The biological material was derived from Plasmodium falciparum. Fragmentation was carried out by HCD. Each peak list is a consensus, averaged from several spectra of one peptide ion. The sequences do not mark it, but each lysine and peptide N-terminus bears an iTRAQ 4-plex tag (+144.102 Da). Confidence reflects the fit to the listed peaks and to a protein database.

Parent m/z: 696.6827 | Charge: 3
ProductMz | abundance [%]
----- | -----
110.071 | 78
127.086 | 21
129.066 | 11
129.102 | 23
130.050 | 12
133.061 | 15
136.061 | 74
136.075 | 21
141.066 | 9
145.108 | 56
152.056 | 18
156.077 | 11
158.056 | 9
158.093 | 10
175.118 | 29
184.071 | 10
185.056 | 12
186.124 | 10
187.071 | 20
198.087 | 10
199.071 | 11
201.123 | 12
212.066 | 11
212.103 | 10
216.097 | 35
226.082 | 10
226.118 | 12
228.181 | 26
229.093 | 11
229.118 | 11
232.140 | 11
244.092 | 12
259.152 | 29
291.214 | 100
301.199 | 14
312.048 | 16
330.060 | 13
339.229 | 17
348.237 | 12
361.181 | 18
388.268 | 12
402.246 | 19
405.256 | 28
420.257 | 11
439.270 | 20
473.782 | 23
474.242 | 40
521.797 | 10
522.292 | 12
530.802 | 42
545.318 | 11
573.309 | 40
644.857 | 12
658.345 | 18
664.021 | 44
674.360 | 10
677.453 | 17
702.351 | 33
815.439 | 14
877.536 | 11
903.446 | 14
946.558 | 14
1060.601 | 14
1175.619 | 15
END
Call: NTNVEIDNS[Phospho]AEKNK (99%)
Mods: phosphorylation on S9
Formula: C75[13C]9H143N23[15N]3O33P
Intensity explained: 44%
Peaks accounted for: 291.214: y1+ | 405.256: y2+ | 677.453: y3+ | 339.229: y3++ | 877.536: y5+ | 439.270: y5++ | 259.152: b1+ | 474.242: b3+ | 573.309: b4+ | 702.351: b5+ | 815.439: b6+ | 946.558: y6-H3PO4+ | 473.782: y6-H3PO4++ | 1060.601: y7-H3PO4+ | 530.802: y7-H3PO4++ | 1175.619: y8-H3PO4+ | 644.857: y9-H3PO4++ | 545.318: a4+ | 674.360: a5+ | 664.021: p-H3PO4+++ | 145.108: whole tag